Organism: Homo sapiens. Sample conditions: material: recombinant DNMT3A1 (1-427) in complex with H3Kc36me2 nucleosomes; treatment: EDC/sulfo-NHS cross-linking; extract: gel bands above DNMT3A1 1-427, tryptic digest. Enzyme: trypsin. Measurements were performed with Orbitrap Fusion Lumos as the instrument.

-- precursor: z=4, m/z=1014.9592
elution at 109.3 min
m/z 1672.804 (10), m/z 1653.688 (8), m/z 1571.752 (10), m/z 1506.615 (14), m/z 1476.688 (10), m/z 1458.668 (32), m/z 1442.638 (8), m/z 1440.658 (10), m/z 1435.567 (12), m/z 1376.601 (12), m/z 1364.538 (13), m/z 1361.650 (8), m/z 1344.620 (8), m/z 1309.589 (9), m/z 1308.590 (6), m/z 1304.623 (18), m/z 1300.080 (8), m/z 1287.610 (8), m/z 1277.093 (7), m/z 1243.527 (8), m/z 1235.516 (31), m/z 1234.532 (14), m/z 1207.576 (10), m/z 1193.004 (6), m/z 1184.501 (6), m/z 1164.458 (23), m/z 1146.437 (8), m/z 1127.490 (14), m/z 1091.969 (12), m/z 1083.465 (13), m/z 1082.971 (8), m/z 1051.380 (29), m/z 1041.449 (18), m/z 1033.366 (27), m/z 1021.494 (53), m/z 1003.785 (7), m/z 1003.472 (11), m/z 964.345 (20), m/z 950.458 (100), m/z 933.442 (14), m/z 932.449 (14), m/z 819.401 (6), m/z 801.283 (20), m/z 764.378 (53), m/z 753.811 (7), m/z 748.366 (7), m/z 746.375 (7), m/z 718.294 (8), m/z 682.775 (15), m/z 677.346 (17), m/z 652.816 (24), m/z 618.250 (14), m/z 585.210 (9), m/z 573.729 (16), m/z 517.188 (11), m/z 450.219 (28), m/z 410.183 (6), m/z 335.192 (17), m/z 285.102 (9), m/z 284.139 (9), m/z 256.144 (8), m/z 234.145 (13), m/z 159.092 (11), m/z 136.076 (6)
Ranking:
- HM[Oxidation]NADTDYSIAEAAFNKGETAMTIN[Ammonia-loss]GPWAWSNIDTSK: high
Modified residues: oxidation on M2 and ammonia loss on N25
Formula: C176H258N46O61S2
Calculated monoisotopic mass: 4055.7942 Da
Matched intensity: 85%
Cleavages seen: 27 of 36
Measured neutral mass: 4055.808 Da
Order not shown by the fragments: H1-M2, N3-D5, T6-D7, N16-E19, N32-I33, S36-K37
Explained peaks: 234.15 [y2+], 335.19 [y3+], 450.22 [y4+], 677.35 [y6+], 764.38 [y7+], 950.46 [y8+], 1021.49 [y9+], 1207.58 [y10+], 1304.62 [y11+], 652.82 [y11++], 1361.65 [y12+], 1458.67 [y13+], 1571.75 [y14+], 1672.80 [y15+], 285.10 [b2+], 585.21 [b5+], 801.28 [b7+], 964.35 [b8+], 1051.38 [b9+], 1164.46 [b10+], 618.25 [b11++], 1364.54 [b12+], 682.78 [b12++], 1435.57 [b13+], 718.29 [b13++], 1506.62 [b14+], 753.81 [b14++], 1653.69 [b15+], 1041.45 [b19++], 1091.97 [b20++], 1127.49 [b21++], 1193.00 [b22++], 1243.53 [b23++], 1300.08 [b24++], 159.09 [y3-H2O++], 746.38 [y7-H2O+], 932.45 [y8-H2O+], 1287.61 [y11-NH3+], 1344.62 [y12-NH3+], 1440.66 [y13-H2O+], 1033.37 [b9-H2O+], 517.19 [b9-H2O++], 573.73 [b10-H2O++], 1082.97 [b20-H2O++], 1083.47 [b20-NH3++], 1184.50 [b22-NH3++], 1234.53 [b23-H2O++], 256.14 [int PW-CO], 284.14 [int PW], 136.08 [imm. Y]